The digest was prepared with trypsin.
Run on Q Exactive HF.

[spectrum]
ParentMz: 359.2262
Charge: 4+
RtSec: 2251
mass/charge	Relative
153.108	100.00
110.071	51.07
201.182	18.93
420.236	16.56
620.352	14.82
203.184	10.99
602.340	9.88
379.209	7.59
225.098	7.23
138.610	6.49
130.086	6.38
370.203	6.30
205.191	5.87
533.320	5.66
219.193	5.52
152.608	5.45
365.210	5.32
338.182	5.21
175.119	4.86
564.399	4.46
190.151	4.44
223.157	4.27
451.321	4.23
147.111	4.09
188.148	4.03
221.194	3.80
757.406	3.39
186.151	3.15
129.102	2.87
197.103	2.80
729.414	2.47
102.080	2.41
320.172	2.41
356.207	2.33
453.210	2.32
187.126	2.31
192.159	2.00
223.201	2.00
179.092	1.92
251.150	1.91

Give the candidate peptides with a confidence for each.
{"(itraq8)-DLSHILK(itraq8)": 0.95}

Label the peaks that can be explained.
y1 (451.321), y2 (564.399), b1 (420.236), b2 (533.320), b3 (620.352), b4 (757.406), b4^2 (379.209), b3-H2O (602.340), b4-H2O^2 (370.203), a4 (729.414), int. LSH-H2O (320.172), int. LSH (338.182), H immonium (110.071)